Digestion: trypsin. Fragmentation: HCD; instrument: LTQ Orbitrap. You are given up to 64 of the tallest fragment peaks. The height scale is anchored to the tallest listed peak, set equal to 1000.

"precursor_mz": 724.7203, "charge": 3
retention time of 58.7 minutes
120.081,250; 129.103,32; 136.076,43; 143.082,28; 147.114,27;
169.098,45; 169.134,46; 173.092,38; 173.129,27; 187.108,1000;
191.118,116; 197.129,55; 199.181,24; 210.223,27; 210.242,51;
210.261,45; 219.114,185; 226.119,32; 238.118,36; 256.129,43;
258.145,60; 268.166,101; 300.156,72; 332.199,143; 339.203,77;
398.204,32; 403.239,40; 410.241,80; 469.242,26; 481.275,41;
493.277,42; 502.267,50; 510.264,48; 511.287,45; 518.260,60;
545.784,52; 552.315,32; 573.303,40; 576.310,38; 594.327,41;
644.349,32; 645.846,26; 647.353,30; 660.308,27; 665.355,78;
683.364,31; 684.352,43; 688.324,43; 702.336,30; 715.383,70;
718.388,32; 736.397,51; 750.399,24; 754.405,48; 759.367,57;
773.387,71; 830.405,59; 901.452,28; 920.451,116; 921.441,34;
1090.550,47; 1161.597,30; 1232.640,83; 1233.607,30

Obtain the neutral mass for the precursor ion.
Subtract 1.00728 from the m/z and multiply the result by 3: 2171.139 Da.

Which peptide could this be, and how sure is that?
AFLADPSAFVAAAPVAAATTAAPA (99%)

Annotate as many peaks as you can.
immonium F at 120.081, int(AA) at 143.082, y(2)-H2O at 169.098, int(PV-CO) at 169.134, int(AT) at 173.092, y(2) at 187.108, a(2) at 191.118, int(PV) at 197.129, b(2) at 219.114, int(PSA-H2O) at 238.118, int(PSA) at 256.129, y(3) at 258.145, int(APV) at 268.166, int(LAD) at 300.156, b(3) at 332.199, int(AAPV) at 339.203, b(4) at 403.239, int(PVAAA) at 410.241, int(PSAFV) at 502.267, int(PVAAAT) at 511.287, b(5) at 518.260, int(PSAFVA) at 573.303, b(7) at 702.336, b(8) at 773.387, b(9) at 920.451, b(11) at 1090.550, b(12) at 1161.597, b(13) at 1232.640

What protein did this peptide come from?
Large ribosomal subunit protein uL10 (RPLP0, P05388), residues 267 to 290.

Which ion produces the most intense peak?
That's y(2) at m/z 187.108, in other words the last 2 residues (PA), charge 1+.

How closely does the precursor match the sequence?
Calc. m/z 724.7160, error +5.9 ppm.

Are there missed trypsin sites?
No, none.